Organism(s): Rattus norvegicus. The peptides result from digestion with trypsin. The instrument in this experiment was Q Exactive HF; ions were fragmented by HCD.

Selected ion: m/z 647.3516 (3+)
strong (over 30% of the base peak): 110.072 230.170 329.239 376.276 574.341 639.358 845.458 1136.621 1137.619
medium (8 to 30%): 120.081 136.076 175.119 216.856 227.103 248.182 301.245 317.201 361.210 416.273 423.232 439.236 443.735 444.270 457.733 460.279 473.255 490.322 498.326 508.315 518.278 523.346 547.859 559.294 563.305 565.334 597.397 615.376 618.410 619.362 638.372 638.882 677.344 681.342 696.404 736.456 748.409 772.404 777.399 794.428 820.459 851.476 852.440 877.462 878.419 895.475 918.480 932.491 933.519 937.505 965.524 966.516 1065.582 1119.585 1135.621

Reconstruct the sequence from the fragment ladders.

The precursor has m/z 647.3516 and charge 3+, which gives a neutral mass of 1939.033 Da.

y series, C-terminal residue first, counted from water plus a proton (19.018):
y1 376.276: +357.258 = K(+229.16)
y2 490.322: +114.046 = N
y3 619.362: +129.040 = E
y4 748.409: +129.047 = E
y5 845.458: +97.049 = P
y6 932.491: +87.033 = S
Remaining mass between the last y ion and MH+: 1007.55 = a gap, left open

We read the b series from the N-terminus, starting from a proton (1.007):
b1 317.201: +316.194 = S with the terminal +229.16
b3 518.278: +201.077 = a gap, perhaps N + S
b4 681.342: +163.064 = Y
b5 794.428: +113.086 = L/I
b6 895.475: +101.047 = T

Given the precursor mass, the b ion at 895.475 and the y ion at 932.491 break bonds that are 113.08 apart: L/I

That gives (+229.16)-S<201.077>YLTLSPEENK(+229.16); these steps do not settle the rest. L = Leu or Ile.

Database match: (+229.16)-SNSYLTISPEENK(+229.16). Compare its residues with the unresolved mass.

Gap 201.077 -> NS (201.075)
The peptide's calculated mass is 1939.030 Da.

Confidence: 0.99
Interpreted peaks: [(136.076, "Imm-Y"), (230.170, "whole tag"), (317.201, "b1"), (376.276, "y1"), (423.232, "y5++"), (490.322, "y2"), (518.278, "b3"), (619.362, "y3"), (681.342, "b4"), (748.409, "y4"), (777.399, "b5-NH3"), (794.428, "b5"), (845.458, "y5"), (877.462, "b6-H2O"), (895.475, "b6"), (932.491, "y6")]